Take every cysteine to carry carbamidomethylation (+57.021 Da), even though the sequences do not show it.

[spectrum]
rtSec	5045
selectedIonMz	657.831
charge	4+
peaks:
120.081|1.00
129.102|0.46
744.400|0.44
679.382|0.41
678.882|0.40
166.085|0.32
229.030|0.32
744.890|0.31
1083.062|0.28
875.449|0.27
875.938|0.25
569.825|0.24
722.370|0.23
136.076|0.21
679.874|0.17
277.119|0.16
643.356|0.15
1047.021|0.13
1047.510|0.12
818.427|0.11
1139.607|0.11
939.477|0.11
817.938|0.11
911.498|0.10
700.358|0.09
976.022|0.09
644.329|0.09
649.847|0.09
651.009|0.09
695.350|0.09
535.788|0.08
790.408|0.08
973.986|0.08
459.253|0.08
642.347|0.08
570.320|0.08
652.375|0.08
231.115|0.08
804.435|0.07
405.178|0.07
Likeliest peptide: KRPQRATSNVFAMFDQSQIQEF (highly likely, 90%)
Modified residues: none; Theoretical neutral mass: 2627.2915 Da; Cleavages seen: 9 of 21; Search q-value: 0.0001; Neutral mass: 2627.295 Da
Peak labels: 166.085 [y_1] | 569.825 [b_10++] | 643.356 [b_11++] | 678.882 [b_12++] | 744.400 [b_13++] | 817.938 [b_14++] | 875.449 [b_15++] | 939.477 [b_16++] | 1047.021 [b_18++] | 277.119 [y_2-H2O] | 405.178 [y_3-H2O] | 973.986 [b_17-H2O++] | 120.081 [imm(F)] | 679.382 [b_12++ M+1]

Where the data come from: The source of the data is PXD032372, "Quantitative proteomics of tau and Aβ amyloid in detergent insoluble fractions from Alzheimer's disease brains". This one is from Homo sapiens. Conditions of this sample: material: frontal cortex; clinical group: Alzheimer's disease. The enzyme used for digestion was Lys-N. The peptide ions were fragmented by HCD; the mass spectrometer was Orbitrap Eclipse.